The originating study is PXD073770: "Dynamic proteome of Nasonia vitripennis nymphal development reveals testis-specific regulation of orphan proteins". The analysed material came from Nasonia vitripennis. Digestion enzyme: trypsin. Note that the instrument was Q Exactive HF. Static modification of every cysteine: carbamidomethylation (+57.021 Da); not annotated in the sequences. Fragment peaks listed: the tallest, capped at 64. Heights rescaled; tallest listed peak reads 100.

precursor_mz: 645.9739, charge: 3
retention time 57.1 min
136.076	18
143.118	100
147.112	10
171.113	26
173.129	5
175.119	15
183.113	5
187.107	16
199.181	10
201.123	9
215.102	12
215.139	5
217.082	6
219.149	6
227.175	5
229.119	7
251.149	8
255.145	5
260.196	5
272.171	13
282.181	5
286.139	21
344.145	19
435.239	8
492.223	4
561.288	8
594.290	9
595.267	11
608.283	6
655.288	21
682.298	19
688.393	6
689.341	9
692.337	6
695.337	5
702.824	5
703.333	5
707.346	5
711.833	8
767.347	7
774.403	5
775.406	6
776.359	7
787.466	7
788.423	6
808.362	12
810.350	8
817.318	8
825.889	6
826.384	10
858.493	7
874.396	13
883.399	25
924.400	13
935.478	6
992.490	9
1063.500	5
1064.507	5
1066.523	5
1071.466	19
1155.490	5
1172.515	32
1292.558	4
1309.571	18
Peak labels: 136.076 (Imm-Y) | 143.118 (a2) | 171.113 (b2) | 175.119 (y1) | 187.107 (internal-DV-CO) | 201.123 (internal-ID-CO) | 215.102 (internal-DV) | 229.119 (internal-ID) | 251.149 (internal-IH) | 255.145 (y2-NH3) | 272.171 (y2) | 286.139 (b3) | 344.145 (internal-DVE) | 435.239 (y3) | 595.267 (y4) | 655.288 (y10²⁺) | 682.298 (y5) | 702.824 (y11-H2O²⁺) | 703.333 (y11-H2O²⁺ M+1) | 711.833 (y11²⁺) | 767.347 (y12-H2O²⁺) | 776.359 (y12²⁺) | 810.350 (y6) | 825.889 (y13²⁺) | 826.384 (y13²⁺ M+1) | 874.396 (y14-H2O²⁺) | 883.399 (y14²⁺) | 924.400 (y7) | 1071.466 (y8) | 1155.490 (y9-NH3) | 1172.515 (y9) | 1292.558 (y10-NH3) | 1309.571 (y10)
ID: GIDVEIHTFNQSCYPR [99%]
Modified residues: only the fixed ones
Chemical formula: C84H126N24O27S
Calculated mass: 1934.8945 Da
Mass error: +2.8 ppm
Cleavages seen: 14 of 15
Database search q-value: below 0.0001